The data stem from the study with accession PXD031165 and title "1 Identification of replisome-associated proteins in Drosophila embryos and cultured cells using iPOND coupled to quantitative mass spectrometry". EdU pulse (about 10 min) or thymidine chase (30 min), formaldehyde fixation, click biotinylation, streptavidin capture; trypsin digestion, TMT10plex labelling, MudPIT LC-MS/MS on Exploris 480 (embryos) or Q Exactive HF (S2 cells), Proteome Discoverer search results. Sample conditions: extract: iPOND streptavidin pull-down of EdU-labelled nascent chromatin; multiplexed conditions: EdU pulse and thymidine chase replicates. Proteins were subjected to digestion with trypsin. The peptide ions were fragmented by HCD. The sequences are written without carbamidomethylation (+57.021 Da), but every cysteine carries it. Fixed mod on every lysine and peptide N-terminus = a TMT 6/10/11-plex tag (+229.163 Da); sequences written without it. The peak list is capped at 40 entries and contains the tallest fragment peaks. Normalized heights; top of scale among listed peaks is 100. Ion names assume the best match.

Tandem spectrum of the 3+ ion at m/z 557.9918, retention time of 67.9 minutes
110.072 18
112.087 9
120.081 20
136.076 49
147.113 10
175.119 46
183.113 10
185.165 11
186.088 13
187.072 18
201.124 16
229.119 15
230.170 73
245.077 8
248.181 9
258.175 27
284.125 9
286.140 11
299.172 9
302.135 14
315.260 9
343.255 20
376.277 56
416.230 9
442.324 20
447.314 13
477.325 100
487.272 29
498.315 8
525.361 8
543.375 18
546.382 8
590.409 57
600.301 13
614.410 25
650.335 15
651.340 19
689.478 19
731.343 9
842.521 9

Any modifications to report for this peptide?
No reportable modification.

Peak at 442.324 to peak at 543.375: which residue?
The gap equals 101.051 and corresponds to threonine (T), which has a residue mass of 101.048.

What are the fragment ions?
y1 +R	175.119
y4^2+ +LAR	258.175
b1 +L	343.255
b2 +V	442.324
b3 +T	543.375
b4 +A	614.410
b6 +ID	842.521
y4-17	498.315
b3-18	525.361
a1	315.260
imm(R-17)	112.087
cleaved tag	230.170

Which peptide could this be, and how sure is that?
1. LVTAIDEADLARR (99%)

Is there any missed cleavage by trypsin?
Missed cleavage count: 1; located after R12.